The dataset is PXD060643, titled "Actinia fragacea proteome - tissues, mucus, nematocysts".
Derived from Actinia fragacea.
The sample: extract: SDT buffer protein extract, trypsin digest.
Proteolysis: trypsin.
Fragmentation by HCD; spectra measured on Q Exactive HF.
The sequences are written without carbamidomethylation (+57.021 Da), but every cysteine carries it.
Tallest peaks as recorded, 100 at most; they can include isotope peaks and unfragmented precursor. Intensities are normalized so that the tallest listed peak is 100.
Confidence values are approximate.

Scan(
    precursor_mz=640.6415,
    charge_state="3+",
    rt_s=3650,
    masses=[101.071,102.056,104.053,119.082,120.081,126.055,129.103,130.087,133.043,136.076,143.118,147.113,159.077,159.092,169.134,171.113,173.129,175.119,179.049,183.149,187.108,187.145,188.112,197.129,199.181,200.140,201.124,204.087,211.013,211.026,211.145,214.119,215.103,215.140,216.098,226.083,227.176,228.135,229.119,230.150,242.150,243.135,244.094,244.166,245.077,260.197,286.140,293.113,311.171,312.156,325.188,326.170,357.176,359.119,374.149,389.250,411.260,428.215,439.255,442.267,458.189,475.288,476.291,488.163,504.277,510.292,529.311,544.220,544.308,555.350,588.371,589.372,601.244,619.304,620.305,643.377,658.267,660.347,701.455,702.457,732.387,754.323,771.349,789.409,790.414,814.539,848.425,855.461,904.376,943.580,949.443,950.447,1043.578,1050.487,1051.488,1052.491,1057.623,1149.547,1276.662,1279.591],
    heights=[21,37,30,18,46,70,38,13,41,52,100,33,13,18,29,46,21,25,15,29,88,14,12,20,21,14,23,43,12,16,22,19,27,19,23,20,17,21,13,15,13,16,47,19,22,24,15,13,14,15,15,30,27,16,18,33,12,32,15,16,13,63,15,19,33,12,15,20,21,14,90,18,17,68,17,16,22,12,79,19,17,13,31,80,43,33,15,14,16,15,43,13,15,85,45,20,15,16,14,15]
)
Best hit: AVDEENLVTCGLDDTIR (99%)
Mods: only the fixed ones; Calculated monoisotopic mass: 1918.8942 Da; Precursor error: +4.4 ppm; Intensity explained: 34%; Measured neutral mass: 1918.903 Da; Specificity: one end was not made by the enzyme; Order not shown by the fragments: A1-V2, T15-I16
Labelled peaks: 102.06 immonium E, 133.04 immonium C(cam), 143.12 a2, 171.11 b2, 175.12 y1, 286.14 b3, 357.18 ENL internal, 389.25 y3, 488.16 DEEN internal, 504.28 y4, 544.22 b5, 619.30 y5, 620.31 y5 isotope, 658.27 b6, 732.39 y6, 754.32 b7-17, 771.35 b7, 789.41 y7, 790.41 y7 isotope, 949.44 y8, 950.45 y8 isotope, 1050.49 y9, 1051.49 y9 isotope, 1052.49 y9 2nd isotope, 1149.55 y10